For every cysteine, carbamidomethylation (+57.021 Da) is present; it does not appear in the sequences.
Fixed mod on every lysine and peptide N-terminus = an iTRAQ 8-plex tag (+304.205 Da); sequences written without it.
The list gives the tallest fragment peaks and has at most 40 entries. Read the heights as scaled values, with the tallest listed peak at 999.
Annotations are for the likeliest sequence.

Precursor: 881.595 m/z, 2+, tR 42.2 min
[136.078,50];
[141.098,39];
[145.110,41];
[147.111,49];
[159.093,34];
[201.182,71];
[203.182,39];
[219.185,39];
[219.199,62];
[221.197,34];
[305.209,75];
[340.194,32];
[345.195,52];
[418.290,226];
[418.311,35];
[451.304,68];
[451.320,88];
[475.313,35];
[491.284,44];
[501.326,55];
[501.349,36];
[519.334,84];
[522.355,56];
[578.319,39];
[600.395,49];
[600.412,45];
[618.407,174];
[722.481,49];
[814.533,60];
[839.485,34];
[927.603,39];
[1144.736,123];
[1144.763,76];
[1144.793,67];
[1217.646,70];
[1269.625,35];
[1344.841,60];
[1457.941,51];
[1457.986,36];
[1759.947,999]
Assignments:
| m/z | ion |
|---|---|
| 418.290 | b1+ |
| 451.320 | y1+ |
| 501.326 | b2-H2O+ |
| 522.355 | y2+ |
| 600.395 | b3-H2O+ |
| 618.407 | b3+ |
| 722.481 | y4+ |
| 814.533 | b5+ |
| 927.603 | b6+ |
| 1144.763 | y8+ |
Leading candidate: ITVPVIISLAK (almost certain, 99%)
PTMs: only the fixed ones
Molecular formula: C69[13C]14H148N18[15N]2O20
Calculated monoisotopic mass: 1761.1589 Da
Share of listed intensity explained: 26%
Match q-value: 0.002
Order not shown by the fragments: T2-V3, P4-V5, S8-L9

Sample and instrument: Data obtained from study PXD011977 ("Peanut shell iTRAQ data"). The sample was sourced from Arachis hypogaea. Proteins were proteolysed with trypsin. The instrument in this experiment was TripleTOF 5600.